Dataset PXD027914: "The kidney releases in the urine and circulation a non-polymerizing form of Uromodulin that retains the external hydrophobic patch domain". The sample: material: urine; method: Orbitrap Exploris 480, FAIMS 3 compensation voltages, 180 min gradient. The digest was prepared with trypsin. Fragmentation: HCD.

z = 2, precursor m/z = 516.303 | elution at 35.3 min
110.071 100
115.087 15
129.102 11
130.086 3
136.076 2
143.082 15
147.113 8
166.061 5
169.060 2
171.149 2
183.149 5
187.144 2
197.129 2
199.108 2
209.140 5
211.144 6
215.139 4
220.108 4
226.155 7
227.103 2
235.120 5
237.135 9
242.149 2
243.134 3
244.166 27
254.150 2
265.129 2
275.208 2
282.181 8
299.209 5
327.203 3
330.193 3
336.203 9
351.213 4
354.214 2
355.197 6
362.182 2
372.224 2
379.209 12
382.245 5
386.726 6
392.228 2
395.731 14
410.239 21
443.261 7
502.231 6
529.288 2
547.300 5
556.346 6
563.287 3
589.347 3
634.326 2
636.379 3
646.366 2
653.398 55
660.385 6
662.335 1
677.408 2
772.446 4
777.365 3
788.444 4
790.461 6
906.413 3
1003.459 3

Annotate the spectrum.
147.113 y1
244.166 y2
372.224 y3
443.261 y4
556.346 y5
653.398 y6
327.203 y6²⁺
790.461 y7
395.731 y7²⁺
143.082 b1
242.149 b2
379.209 b3
589.347 b5
660.385 b6
788.444 b7
129.102 y1-H2O
130.086 y1-NH3
226.155 y2-H2O
354.214 y3-H2O
355.197 y3-NH3
115.087 a1
351.213 a3
183.149 int(PL-CO)
209.140 int(VH-CO)
211.144 int(PL)
235.120 int(HP)
237.135 int(VH)
282.181 int(PLA)
410.239 int(PLAQ)
110.071 immonium H

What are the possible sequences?
[Carbamyl]-VVHPLAQPK [0.85]

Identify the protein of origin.
Pro-epidermal growth factor (EGF, P01133), residues 297 to 305.

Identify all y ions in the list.
y1, y2, y3, y4, y5, y6 and y7.

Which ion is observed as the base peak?
Peak at m/z 110.071, assigned immonium H: the immonium ion of histidine.

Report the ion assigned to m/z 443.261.
The m/z 443.261 peak is y4, meaning the last 4 residues (AQPK), charge 1+.